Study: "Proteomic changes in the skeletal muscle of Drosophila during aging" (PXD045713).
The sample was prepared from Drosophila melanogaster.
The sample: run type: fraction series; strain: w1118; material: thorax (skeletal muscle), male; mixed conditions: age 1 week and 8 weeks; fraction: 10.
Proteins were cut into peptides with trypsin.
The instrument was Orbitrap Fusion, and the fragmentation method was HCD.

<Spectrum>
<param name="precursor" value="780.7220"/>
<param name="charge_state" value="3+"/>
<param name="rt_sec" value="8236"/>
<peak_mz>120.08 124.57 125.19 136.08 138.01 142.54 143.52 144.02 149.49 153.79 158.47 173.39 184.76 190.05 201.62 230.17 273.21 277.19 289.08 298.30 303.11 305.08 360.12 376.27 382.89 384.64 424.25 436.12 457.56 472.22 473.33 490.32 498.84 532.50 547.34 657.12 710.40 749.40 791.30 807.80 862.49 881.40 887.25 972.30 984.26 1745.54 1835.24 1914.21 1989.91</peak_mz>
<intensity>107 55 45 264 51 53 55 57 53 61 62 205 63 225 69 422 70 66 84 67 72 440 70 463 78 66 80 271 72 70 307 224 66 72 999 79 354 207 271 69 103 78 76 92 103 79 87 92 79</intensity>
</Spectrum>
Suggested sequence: [Acetyl]-M[Oxidation]DMLNQILSINNGGAYGGGK[TMT6plex]
Confidence in the match: 0.85
Lower-ranked matches: [Acetyl]-MDM[Oxidation]LNQILSINNGGAYGGGK[TMT6plex] (0.05)
Elemental formula: C96[13C]4H163N26[15N]O33S2 | Calculated mass: 2339.1453 Da | Backbone bonds with an ion: 8 of 19 | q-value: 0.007 | Protein's organism: Drosophila melanogaster | Measured neutral mass: 2339.144 Da | Residues the ladder does not order: L4-Q6, I7-A15
Peak labels, assuming the first: 376.27 y_1 | 490.32 y_3 | 547.34 y_4 | 710.40 y_5 | 190.05 b_1 | 305.08 b_2 | 436.12 b_3 | 791.30 b_6 | 136.08 Y immonium | 230.17 cleaved tag